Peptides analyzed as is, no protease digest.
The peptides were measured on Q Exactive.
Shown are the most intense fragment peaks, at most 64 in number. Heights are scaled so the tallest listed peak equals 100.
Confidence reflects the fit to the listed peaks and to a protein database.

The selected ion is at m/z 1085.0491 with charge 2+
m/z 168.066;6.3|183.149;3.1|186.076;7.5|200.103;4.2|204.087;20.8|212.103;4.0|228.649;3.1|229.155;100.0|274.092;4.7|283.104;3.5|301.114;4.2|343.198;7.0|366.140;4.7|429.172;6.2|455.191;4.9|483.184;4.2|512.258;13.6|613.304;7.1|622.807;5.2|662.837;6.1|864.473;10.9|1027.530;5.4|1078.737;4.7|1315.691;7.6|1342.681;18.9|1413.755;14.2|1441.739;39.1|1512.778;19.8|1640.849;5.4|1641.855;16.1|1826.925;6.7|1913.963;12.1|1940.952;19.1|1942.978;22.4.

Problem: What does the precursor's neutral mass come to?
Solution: Computed: 2168.084 Da. Method: (m/z − 1.00728) × 2.

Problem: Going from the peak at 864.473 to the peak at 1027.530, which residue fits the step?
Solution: Between the peaks lies a gap of 163.057, matching tyrosine (Y), for which the residue mass is 163.063.

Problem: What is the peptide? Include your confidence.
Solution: NPSGRPALAYESVVAQEGNPI
Match confidence: 0.99
Runners-up: -

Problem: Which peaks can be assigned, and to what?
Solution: internal AQ = 200.103 | b2 = 212.103 | y2 = 229.155 | internal EGN-H2O = 283.104 | internal EGN = 301.114 | y3 = 343.198 | internal QEGN = 429.172 | b5 = 512.258 | b12-H2O++ = 613.304 | b13-H2O++ = 662.837 | b9 = 864.473 | b10 = 1027.530 | b13 = 1342.681 | a14 = 1413.755 | b14 = 1441.739 | b15 = 1512.778 | b16 = 1640.849 | b18 = 1826.925 | b19 = 1940.952